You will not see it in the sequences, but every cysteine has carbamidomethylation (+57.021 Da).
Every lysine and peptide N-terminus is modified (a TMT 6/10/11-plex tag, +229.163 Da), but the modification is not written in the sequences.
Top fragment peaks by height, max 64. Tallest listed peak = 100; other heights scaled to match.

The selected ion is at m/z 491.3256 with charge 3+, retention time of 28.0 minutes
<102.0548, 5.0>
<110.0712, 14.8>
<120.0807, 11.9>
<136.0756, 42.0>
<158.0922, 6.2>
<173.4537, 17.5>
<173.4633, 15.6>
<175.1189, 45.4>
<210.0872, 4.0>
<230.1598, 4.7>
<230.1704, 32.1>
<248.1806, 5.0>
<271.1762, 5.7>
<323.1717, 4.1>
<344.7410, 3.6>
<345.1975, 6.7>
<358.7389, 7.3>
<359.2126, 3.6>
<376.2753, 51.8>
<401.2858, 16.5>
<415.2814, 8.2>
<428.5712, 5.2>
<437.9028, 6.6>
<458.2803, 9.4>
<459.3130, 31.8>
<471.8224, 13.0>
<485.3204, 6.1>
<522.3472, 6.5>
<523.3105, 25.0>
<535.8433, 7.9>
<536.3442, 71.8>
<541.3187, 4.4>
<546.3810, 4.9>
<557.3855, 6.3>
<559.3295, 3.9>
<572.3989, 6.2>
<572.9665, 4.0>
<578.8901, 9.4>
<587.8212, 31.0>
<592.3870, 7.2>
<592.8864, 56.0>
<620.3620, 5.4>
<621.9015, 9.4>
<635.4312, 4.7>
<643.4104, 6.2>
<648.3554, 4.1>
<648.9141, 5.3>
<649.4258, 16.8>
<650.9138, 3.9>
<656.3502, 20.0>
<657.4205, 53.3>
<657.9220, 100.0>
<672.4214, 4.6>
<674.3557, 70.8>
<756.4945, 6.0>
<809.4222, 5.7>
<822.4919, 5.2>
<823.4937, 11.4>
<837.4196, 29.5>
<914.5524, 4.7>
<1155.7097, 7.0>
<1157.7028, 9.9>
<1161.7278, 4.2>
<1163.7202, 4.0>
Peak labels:
175.1189 → y1 +R
401.2858 → y3 +LI
643.4104 → y5 +LE
756.4945 → y6 +L
557.3855 → y7++ +K
359.2126 → b1 +E
358.7389 → b2++ +K
415.2814 → b3++ +L
471.8224 → b4++ +L
536.3442 → b5++ +E
592.8864 → b6++ +L
649.4258 → b7++ +I
158.0922 → y1-NH3
271.1762 → y2-NH3
485.3204 → precursor-H2O+++
102.0548 → immonium E
230.1704 → tag ion
Best candidate: EKLLELIR
Match probability: 0.95
Molecular formula: C62[13C]8H124N14[15N]2O17
Monoisotopic mass: 1470.9539 Da
Precursor error: +0.7 ppm
Explained intensity: 31%
Neutral mass: 1470.955 Da
Stretches of unproven order: none

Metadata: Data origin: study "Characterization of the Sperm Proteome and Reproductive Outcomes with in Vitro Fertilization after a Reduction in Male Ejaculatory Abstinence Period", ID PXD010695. This one is from Homo sapiens. For digestion, trypsin was used. Recorded with HCD fragmentation (instrument: Orbitrap Fusion).